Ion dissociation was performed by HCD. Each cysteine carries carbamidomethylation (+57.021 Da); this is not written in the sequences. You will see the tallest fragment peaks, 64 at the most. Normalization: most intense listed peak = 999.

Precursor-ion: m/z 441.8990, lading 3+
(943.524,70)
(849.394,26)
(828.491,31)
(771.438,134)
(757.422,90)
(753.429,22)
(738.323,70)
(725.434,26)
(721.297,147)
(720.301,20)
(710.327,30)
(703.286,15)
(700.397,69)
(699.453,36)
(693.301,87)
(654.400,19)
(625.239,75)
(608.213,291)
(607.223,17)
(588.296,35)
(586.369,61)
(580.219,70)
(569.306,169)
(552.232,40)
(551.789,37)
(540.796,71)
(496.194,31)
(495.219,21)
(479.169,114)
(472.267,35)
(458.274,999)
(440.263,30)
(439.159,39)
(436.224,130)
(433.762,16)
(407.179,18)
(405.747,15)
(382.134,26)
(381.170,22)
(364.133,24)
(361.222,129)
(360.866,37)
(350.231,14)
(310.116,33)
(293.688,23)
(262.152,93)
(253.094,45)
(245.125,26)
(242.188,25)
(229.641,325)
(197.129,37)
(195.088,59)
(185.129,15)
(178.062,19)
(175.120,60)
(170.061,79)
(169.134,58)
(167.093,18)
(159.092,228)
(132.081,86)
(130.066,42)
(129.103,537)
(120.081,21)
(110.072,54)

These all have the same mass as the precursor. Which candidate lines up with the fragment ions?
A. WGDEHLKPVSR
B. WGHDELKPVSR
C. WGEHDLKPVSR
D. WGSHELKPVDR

B, i.e. WGHDELKPVSR.

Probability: 99%
Marked peaks: imm(H) (110.072), imm(W) (159.092), internal-GH-CO (167.093), internal-PV-CO (169.134), y1 (175.120), internal-GH (195.088), internal-PV (197.129), y4²⁺ (229.641), internal-LK (242.188), y2-NH3 (245.125), internal-HD (253.094), y2 (262.152), y5²⁺ (293.688), internal-GHD (310.116), y6²⁺ (350.231), y9³⁺ (360.866), y3 (361.222), b3 (381.170), y7-H2O²⁺ (405.747), prec-NH3³⁺ (436.224), internal-GHDE (439.159), y4-H2O (440.263), y4 (458.274), y8²⁺ (472.267), internal-HDEL (495.219), b4 (496.194), y9²⁺ (540.796), y10²⁺ (569.306), y5 (586.369), b5-H2O (607.223), b5 (625.239), y6 (699.453), a6 (710.327), b6 (738.323), y7 (828.491), b7-NH3 (849.394), y8 (943.524)